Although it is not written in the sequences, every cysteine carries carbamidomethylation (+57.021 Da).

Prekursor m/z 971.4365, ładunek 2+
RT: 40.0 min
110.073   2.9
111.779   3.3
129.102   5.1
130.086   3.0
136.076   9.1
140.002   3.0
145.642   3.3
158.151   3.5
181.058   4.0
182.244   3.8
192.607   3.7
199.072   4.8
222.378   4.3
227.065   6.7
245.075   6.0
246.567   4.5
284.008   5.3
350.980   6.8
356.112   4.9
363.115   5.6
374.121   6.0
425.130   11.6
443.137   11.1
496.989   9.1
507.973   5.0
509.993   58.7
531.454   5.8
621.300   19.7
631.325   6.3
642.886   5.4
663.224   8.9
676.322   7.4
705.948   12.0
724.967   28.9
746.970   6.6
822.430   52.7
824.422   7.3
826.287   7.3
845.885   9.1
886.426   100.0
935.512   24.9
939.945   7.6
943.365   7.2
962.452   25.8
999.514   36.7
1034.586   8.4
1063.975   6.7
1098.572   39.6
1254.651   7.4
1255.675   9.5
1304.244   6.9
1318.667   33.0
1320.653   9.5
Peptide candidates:
  EDESYGYVLPNHM(ox)MLK	50%
  EDESYGYVLPNHMM(ox)LK	40%
Measured neutral mass: 1940.858 Da
Fragment annotation (best match):
110.073   2.9 immonium H
111.779   3.3 n/a
129.102   5.1 y(1)-H2O
130.086   3.0 y(1)-NH3
136.076   9.1 immonium Y
140.002   3.0 n/a
145.642   3.3 n/a
158.151   3.5 n/a
181.058   4.0 n/a
182.244   3.8 n/a
192.607   3.7 n/a
199.072   4.8 n/a
222.378   4.3 n/a
227.065   6.7 b(2)-H2O
245.075   6.0 b(2)
246.567   4.5 n/a
284.008   5.3 n/a
350.980   6.8 n/a
356.112   4.9 b(3)-H2O
363.115   5.6 n/a
374.121   6.0 b(3)
425.130   11.6 n/a
443.137   11.1 b(4)-H2O
496.989   9.1 n/a
507.973   5.0 n/a
509.993   58.7 n/a
531.454   5.8 n/a
621.300   19.7 n/a
631.325   6.3 y(10)^2+
642.886   5.4 n/a
663.224   8.9 b(6)-H2O
676.322   7.4 n/a
705.948   12.0 n/a
724.967   28.9 n/a
746.970   6.6 n/a
822.430   52.7 y(7)-CH4SO
824.422   7.3 n/a
826.287   7.3 b(7)-H2O
845.885   9.1 n/a
886.426   100.0 y(7)
935.512   24.9 y(8)-CH4SO
939.945   7.6 n/a
943.365   7.2 b(8)
962.452   25.8 prec-H2O^2+
999.514   36.7 y(8)
1034.586   8.4 y(9)-CH4SO
1063.975   6.7 n/a
1098.572   39.6 y(9)
1254.651   7.4 n/a
1255.675   9.5 n/a
1304.244   6.9 n/a
1318.667   33.0 y(11)
1320.653   9.5 n/a

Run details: The sample was taken from Homo sapiens. Digestion was done with trypsin. Fragmented using HCD.